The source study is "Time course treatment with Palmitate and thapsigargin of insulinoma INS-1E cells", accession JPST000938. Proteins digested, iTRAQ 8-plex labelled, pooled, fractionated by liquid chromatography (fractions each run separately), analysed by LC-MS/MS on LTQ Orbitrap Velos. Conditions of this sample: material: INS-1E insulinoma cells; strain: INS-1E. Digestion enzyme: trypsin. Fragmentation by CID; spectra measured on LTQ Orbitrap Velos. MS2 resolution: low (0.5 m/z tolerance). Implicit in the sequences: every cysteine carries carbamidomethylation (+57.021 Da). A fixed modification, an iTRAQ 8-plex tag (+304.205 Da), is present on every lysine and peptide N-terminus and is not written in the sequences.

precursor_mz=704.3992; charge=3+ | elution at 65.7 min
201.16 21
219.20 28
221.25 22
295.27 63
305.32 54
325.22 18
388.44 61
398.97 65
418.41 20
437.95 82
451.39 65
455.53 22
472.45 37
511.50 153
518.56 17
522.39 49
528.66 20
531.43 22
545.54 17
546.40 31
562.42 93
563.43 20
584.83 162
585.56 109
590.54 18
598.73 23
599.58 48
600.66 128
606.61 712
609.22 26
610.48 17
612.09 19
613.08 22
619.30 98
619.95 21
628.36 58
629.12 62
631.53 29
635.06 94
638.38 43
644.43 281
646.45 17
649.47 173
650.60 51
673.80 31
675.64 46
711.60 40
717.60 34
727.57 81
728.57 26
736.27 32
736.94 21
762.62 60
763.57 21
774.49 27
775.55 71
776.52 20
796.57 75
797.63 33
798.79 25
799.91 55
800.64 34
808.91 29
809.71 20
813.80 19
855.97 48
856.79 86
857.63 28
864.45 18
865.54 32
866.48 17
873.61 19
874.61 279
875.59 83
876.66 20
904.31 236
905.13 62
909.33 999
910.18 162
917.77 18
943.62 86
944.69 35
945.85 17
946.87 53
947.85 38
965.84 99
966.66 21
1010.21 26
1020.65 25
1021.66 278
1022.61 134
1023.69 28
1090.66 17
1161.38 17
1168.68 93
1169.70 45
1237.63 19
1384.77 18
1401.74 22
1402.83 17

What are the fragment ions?
295.27 -> y2 +IY; 727.57 -> y3 +K; 943.62 -> y5 +SE; 472.45 -> y5++; 1090.66 -> y6 +F; 418.41 -> b1 +L; 531.43 -> b2 +L; 646.45 -> b3 +D; 775.55 -> b4 +E; 874.61 -> b5 +V; 437.95 -> b5++; 1021.66 -> b6 +F; 511.50 -> b6++; 1168.68 -> b7 +F; 584.83 -> b7++; 1384.77 -> b9 +SE; 909.33 -> b10++ +K; 606.61 -> b10+++; 965.84 -> b11++ +I; 619.30 -> y7++ or b8-H2O++; 728.57 -> y3 iso1; 776.52 -> b4 iso1; 875.59 -> b5 iso1; 944.69 -> y5 iso1; 1022.61 -> b6 iso1; 1169.70 -> b7 iso1

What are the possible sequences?
LLDEVFFSEKIY (confidence 99%)

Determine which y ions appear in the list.
y2, y3, y5 and y6.

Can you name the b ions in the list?
b1, b2, b3, b4, b5, b6, b7, b9, b10 and b11.

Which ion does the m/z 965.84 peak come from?
m/z 965.84: b11++, the first 11 residues (LLDEVFFSEKI), charge 2+.

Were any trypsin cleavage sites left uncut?
Number missed: 1, directly after K10.